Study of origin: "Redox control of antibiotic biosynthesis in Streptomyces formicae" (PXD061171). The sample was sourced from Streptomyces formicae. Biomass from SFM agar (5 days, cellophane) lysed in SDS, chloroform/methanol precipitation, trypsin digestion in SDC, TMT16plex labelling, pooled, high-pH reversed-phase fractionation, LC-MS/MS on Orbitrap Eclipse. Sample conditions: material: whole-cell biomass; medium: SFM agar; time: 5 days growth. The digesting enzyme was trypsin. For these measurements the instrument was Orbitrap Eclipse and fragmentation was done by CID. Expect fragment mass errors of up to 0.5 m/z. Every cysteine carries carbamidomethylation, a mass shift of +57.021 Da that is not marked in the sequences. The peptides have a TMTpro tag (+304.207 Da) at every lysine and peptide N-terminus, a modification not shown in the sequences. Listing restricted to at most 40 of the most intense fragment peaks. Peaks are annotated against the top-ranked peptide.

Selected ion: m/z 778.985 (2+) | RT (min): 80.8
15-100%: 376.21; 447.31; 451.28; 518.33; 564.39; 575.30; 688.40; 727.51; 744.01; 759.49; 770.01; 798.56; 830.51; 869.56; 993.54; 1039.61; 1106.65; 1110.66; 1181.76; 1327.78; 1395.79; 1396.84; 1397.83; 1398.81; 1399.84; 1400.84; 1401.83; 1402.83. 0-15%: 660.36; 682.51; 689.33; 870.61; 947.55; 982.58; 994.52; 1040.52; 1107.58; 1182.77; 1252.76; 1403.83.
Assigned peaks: {"y(1) +K": 451.28, "y(2) +L": 564.39, "y(3) +Y": 727.51, "y(4) +A": 798.56, "y(5) +A": 869.56, "y(6) +L": 982.58, "y(7) +G": 1039.61, "y(8) +A": 1110.66, "y(9) +A": 1181.76, "b(1) +A": 376.21, "b(2) +A": 447.31, "b(3) +A": 518.33, "b(4) +G": 575.30, "b(5) +L": 688.40, "b(6) +A": 759.49, "b(7) +A": 830.51, "b(8) +Y": 993.54, "b(9) +L": 1106.65, "a(5)": 660.36, "p-H2O 2+": 770.01, "b(5) isotope": 689.33, "y(5) isotope": 870.61, "b(8) isotope": 994.52, "y(7) isotope": 1040.52, "b(9) isotope": 1107.58, "y(9) isotope": 1182.77}
Proposed peptides:
1) AAAGLAAYLK | confident
Mods: only the fixed ones
Monoisotopic mass: 1555.9583 Da
Cleavages seen: 9 of 9
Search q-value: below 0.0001
Neutral mass: 1555.955 Da
Residues the ladder does not order: none